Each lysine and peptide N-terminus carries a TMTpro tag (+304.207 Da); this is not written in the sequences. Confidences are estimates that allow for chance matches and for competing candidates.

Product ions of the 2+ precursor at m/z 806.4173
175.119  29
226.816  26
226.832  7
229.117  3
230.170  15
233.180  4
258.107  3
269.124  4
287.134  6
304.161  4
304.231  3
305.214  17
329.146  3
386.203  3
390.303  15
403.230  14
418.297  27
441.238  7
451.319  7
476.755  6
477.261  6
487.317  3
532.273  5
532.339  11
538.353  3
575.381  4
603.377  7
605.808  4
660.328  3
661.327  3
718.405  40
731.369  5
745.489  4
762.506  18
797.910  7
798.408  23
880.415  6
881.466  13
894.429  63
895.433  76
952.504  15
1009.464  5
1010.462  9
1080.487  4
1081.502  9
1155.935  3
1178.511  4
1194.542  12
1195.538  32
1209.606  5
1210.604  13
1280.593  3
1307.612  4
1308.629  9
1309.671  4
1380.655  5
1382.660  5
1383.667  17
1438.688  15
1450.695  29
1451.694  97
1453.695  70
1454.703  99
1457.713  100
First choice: LNADYAQEVER (99%)
Modifications: only the fixed ones | Calculated mass: 1610.8225 Da | Bonds covered: 10 of 10 | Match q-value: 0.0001 | Species: Bdellovibrio bacteriovorus | Measured neutral mass: 1610.820 Da | Order taken from the database: none
Interpreted peaks: y1 (175.12); y2 (304.16); y3 (403.23); y4 (532.27); y5 (660.33); y6 (731.37); y7 (894.43); y8 (1009.46); y9 (1080.49); y10 (1194.54); b1 (418.30); b2 (532.34); b3 (603.38); b4 (718.41); b5 (881.47); b6 (952.50); b8 (1209.61); y2-NH3 (287.13); y3-NH3 (386.20); a1 (390.30); a3 (575.38); precursor-NH3++ (797.91); AQE internal (329.15); intact tag (305.21)

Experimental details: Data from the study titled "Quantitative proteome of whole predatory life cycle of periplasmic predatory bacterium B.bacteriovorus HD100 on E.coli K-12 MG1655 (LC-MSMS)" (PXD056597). Sampled organism(s): Bdellovibrio bacteriovorus HD100. Sample details: strain: HD100 and K-12 MG1655; material: cell pellet; genotype: wild type; medium: Ca/HEPES buffer. For digestion, trypsin was used. For these measurements the instrument was Orbitrap Fusion Lumos.